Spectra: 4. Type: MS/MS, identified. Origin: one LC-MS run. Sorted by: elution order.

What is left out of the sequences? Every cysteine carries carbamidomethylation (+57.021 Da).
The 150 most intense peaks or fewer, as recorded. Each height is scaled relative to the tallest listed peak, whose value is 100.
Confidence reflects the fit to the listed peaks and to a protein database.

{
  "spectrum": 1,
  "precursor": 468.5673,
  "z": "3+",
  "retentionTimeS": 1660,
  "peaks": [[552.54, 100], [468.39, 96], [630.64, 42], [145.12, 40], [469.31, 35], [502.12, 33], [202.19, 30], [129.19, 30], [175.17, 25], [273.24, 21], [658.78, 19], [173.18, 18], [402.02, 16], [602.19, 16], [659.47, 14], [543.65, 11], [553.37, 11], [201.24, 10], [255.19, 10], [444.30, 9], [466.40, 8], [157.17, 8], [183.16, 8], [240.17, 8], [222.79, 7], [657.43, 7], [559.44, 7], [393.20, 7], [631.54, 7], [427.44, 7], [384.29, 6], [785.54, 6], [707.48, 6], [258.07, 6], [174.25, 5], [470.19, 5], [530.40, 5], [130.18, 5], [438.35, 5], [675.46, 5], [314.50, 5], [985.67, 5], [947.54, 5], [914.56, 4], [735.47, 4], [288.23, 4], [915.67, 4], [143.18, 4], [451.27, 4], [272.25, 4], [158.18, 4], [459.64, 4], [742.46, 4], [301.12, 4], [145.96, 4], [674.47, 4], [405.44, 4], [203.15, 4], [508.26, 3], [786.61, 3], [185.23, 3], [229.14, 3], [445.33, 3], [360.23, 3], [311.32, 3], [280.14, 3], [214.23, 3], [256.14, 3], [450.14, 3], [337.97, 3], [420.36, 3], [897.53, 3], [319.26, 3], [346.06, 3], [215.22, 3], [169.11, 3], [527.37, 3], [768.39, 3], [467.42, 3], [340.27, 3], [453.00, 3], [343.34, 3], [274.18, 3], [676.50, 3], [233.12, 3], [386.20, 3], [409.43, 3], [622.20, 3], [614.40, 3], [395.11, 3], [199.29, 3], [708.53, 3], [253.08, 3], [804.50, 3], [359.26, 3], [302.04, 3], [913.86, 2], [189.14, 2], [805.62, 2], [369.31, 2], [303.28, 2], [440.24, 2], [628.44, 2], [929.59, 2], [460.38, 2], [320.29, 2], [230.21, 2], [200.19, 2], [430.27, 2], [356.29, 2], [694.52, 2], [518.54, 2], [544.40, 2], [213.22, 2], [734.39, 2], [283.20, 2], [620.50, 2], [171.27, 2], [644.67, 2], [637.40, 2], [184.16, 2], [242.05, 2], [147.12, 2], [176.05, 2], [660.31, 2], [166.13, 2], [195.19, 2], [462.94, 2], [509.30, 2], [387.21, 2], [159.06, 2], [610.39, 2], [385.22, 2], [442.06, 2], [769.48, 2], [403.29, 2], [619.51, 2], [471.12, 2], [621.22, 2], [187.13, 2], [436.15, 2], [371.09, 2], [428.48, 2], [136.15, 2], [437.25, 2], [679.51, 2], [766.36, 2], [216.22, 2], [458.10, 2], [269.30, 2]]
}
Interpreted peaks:
175.17 → y1+
444.30 → y3+
559.44 → y4+
674.47 → y5+
466.40 → y7++
502.12 → y8++
552.54 → y9++
630.64 → y11++
658.78 → y12++
145.12 → b2+
202.19 → b3+
301.12 → b4+
157.17 → y1-H2O+
273.24 → a4+
402.02 → y6++ or b5+
543.65 → y9-H2O++ or y9-NH3++
602.19 → b7+ or y10++
445.33 → y3+ isotope
Interpretation: SGGVTAEQDDLRR (high, 99%)
Precursor error: +0.0 ppm; Share of listed intensity explained: 39%; Observed mass: 1402.680 Da; Order not shown by the fragments: E7-Q8, L11-R12

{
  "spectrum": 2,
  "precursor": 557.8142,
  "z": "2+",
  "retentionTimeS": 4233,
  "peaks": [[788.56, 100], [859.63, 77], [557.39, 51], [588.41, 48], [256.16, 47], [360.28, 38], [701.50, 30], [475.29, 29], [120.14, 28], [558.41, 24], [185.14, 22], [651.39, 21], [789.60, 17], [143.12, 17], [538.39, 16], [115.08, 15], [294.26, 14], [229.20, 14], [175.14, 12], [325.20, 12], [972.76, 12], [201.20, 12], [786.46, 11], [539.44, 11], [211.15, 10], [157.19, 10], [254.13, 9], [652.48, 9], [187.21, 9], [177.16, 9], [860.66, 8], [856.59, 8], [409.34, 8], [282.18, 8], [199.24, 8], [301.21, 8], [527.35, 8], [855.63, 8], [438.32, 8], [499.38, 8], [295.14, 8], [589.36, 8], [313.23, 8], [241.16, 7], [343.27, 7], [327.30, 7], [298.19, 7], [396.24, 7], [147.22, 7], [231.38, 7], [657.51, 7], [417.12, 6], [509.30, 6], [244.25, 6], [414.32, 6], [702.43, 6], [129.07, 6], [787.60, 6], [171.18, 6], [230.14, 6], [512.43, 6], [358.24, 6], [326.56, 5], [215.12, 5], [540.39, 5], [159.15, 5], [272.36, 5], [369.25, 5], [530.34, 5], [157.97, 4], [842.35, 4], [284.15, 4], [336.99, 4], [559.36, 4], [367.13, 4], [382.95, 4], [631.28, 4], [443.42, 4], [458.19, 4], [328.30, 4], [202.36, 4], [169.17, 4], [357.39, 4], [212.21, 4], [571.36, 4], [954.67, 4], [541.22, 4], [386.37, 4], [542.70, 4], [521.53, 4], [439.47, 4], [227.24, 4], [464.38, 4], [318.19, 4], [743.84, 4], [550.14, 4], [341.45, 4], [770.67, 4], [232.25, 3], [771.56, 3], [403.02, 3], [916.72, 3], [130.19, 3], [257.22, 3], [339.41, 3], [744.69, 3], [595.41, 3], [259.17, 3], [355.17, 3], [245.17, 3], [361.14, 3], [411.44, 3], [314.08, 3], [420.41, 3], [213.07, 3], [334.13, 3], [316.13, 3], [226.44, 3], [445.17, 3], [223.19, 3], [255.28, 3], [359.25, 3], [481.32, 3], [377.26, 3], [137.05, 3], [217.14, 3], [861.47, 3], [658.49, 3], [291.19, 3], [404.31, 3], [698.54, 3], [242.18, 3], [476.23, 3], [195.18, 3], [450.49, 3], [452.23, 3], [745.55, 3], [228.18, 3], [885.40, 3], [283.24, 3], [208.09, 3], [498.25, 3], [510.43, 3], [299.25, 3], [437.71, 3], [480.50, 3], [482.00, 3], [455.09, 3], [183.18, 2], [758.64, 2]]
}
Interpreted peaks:
175.14 → y1+
360.28 → y3+
475.29 → y4+
588.41 → y5+
701.50 → y6+
788.56 → y7+
859.63 → y8+
972.76 → y9+
143.12 → b2+
256.16 → b3+
327.30 → b4+
414.32 → b5+
527.35 → b6+
157.19 → y1-H2O+
954.67 → y9-H2O+
115.08 → a2+
361.14 → y3+ isotope
476.23 → y4+ isotope
589.36 → y5+ isotope
702.43 → y6+ isotope
789.60 → y7+ isotope
860.66 → y8+ isotope
Interpretation: AALASLLDQGR (high, 99%)
Precursor error: -0.3 ppm; Share of listed intensity explained: 40%; Observed mass: 1113.614 Da; Order not shown by the fragments: Q9-G10

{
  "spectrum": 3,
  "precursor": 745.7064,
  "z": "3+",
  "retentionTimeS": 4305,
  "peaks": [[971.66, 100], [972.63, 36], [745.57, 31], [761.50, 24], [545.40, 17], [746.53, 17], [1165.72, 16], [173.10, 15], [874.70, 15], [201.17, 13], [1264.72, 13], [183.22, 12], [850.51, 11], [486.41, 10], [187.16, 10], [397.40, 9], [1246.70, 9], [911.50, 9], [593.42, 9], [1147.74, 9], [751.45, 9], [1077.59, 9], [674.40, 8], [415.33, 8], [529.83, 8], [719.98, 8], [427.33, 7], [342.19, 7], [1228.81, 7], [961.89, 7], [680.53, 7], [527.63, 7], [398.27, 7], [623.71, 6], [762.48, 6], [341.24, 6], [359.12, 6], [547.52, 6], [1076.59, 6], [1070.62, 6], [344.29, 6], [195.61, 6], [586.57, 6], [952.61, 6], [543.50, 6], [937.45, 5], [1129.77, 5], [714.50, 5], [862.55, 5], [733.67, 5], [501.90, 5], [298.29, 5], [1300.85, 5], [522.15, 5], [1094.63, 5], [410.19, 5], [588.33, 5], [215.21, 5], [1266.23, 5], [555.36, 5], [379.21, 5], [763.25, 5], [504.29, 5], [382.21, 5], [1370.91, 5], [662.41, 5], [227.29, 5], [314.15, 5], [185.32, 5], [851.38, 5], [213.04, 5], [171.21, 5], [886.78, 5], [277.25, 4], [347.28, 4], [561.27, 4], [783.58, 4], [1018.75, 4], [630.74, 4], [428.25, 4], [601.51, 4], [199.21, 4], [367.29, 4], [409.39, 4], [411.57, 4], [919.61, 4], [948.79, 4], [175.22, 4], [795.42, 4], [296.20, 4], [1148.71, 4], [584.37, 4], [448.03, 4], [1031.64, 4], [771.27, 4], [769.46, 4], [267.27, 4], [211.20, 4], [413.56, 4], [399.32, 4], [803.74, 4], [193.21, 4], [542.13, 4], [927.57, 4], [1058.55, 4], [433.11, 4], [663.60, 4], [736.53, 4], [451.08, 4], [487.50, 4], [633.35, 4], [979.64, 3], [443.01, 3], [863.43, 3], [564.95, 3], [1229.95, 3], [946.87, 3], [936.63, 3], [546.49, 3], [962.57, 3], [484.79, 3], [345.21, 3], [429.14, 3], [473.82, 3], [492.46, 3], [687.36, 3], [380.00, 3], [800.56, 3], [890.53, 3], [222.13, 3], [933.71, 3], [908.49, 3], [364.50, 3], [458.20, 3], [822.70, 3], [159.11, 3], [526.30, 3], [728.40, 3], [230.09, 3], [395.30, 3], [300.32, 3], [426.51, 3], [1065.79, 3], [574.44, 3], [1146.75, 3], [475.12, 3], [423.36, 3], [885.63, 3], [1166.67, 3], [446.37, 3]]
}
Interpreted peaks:
175.22 → y1+
545.40 → y4+
674.40 → y5+
761.50 → y6+
874.70 → y7+
971.66 → y8+
486.41 → y8++
1070.62 → y9+
1228.81 → y11+
1370.91 → y13+
201.17 → b2+
415.33 → b4+
728.40 → b7+
936.63 → b9+
1094.63 → b11+
1165.72 → b12+
1264.72 → b13+
183.22 → b2-H2O+
397.40 → b4-H2O+
1147.74 → b12-H2O+
1246.70 → b13-H2O+
159.11 → immonium W
546.49 → y4+ isotope
762.48 → y6+ isotope
972.63 → y8+ isotope
1148.71 → b12-H2O+ isotope
1166.67 → b12+ isotope
1229.95 → y11+ isotope
Interpretation: EALTPESHAASAVPLSEWPSR (high, 99%)
Precursor error: +0.3 ppm; Share of listed intensity explained: 37%; Observed mass: 2234.097 Da; Order not shown by the fragments: E1-A2, L3-T4, P5-S7, W18-S20

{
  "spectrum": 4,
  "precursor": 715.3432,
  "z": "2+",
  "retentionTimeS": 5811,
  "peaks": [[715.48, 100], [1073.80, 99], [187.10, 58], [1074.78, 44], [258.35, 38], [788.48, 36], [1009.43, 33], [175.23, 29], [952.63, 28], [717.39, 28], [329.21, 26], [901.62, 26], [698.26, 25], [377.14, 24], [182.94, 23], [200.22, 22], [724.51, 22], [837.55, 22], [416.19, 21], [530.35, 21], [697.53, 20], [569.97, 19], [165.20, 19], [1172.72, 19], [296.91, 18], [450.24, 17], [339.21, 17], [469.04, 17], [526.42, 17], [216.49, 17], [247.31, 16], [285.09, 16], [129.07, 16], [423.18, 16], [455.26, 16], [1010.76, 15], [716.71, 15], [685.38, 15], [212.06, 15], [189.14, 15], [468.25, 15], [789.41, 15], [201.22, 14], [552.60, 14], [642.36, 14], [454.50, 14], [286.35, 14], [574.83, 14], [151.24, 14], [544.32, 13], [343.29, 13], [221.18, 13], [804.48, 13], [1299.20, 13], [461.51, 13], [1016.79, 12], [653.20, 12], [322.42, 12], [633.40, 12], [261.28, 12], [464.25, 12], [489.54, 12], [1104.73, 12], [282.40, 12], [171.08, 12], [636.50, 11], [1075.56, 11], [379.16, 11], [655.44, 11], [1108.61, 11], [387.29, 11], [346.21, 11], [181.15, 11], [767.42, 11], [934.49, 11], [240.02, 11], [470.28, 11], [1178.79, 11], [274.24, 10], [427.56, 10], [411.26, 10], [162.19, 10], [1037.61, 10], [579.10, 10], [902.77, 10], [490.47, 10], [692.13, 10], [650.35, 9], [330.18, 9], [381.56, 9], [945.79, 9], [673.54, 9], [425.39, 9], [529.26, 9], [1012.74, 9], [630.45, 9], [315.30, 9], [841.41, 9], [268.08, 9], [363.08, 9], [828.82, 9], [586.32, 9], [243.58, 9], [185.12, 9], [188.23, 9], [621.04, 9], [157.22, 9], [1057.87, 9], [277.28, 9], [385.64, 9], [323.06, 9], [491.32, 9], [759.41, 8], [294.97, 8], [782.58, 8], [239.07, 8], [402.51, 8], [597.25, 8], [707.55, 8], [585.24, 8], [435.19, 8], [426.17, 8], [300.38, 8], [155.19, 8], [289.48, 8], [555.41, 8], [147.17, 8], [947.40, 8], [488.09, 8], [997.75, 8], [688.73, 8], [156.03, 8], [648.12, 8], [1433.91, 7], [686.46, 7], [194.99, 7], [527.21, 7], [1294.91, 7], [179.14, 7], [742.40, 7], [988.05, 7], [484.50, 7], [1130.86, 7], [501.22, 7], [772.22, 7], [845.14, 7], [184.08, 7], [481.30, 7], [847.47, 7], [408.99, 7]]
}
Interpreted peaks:
175.23 → y1+
322.42 → y2+
717.39 → y5+
788.48 → y6+
901.62 → y7+
1016.79 → y8+
1073.80 → y9+
1172.72 → y10+
187.10 → b2+
258.35 → b3+
529.26 → b6+
642.36 → b7+
1108.61 → b11+
157.22 → y1-H2O+
339.21 → b4-H2O+
329.21 → a4+
789.41 → y6+ isotope
902.77 → y7+ isotope
1074.78 → y9+ isotope
Interpretation: EGAVGDIATM(ox)FFR (high, 99%)
Precursor error: +0.8 ppm; Share of listed intensity explained: 24%; Observed mass: 1428.672 Da; Order not shown by the fragments: E1-G2, T9-F11

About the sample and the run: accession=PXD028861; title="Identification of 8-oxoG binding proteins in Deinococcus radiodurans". Species: Deinococcus radiodurans R1 = ATCC 13939 = DSM 20539. The sample: strain: R1 (ATCC 13939); material: whole-cell lysate; genotype: wild type; treatment: 8-oxoG-modified RNA bait; medium: TGY; time: harvested at OD600 0.8; extract: RNA affinity pull-down eluate. enzyme=trypsin. MS/MS fragmentation: HCD. Fragment m/z values are accurate only to about 0.5.